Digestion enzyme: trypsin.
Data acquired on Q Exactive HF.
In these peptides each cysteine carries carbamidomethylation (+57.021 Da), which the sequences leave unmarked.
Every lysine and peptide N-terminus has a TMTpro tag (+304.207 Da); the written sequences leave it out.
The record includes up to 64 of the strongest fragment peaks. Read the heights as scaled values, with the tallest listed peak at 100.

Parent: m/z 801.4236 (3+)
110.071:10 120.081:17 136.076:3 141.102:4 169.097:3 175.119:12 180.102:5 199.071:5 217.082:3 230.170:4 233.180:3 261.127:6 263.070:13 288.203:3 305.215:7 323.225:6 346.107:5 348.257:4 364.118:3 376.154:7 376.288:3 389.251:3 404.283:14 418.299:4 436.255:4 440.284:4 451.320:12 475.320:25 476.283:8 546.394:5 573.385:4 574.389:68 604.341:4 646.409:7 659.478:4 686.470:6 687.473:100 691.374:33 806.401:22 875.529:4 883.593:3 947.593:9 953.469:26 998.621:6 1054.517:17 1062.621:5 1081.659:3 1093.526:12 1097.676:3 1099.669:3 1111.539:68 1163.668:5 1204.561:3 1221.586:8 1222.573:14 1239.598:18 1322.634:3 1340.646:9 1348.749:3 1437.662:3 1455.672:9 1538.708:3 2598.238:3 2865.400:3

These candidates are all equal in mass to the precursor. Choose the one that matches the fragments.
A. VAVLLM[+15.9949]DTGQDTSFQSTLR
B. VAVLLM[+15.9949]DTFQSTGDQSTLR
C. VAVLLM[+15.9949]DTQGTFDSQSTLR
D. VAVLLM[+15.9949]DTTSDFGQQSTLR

It's C: VAVLLM[+15.9949]DTQGTFDSQSTLR. Count of matched b and y ions: 17 for A, 15 for B, 21 for C and 15 for D.

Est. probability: 0.99
Fragment ions: 120.081 (F immonium) | 175.119 (y1) | 199.071 (internal DT-H2O) | 217.082 (internal DT) | 261.127 (internal LM[+15.9949]) | 263.070 (internal M[+15.9949]D) | 288.203 (y2) | 305.215 (intact tag) | 346.107 (internal M[+15.9949]DT-H2O) | 364.118 (internal M[+15.9949]DT) | 376.154 (internal LM[+15.9949]D) | 376.288 (a1) | 389.251 (y3) | 404.283 (b1) | 475.320 (b2) | 476.283 (y4) | 546.394 (a3) | 574.389 (b3) | 604.341 (y5) | 659.478 (a4) | 687.473 (b4) | 691.374 (y6) | 806.401 (y7) | 883.593 (b6-CH4SO) | 947.593 (b6) | 953.469 (y8) | 998.621 (b7-CH4SO) | 1054.517 (y9) | 1062.621 (b7) | 1093.526 (y10-H2O) | 1099.669 (b8-CH4SO) | 1111.539 (y10) | 1163.668 (b8) | 1221.586 (y11-H2O) | 1222.573 (y11-NH3) | 1239.598 (y11) | 1322.634 (y12-H2O) | 1340.646 (y12) | 1348.749 (b10) | 1437.662 (y13-H2O) | 1455.672 (y13) | 1538.708 (y14-CH4SO)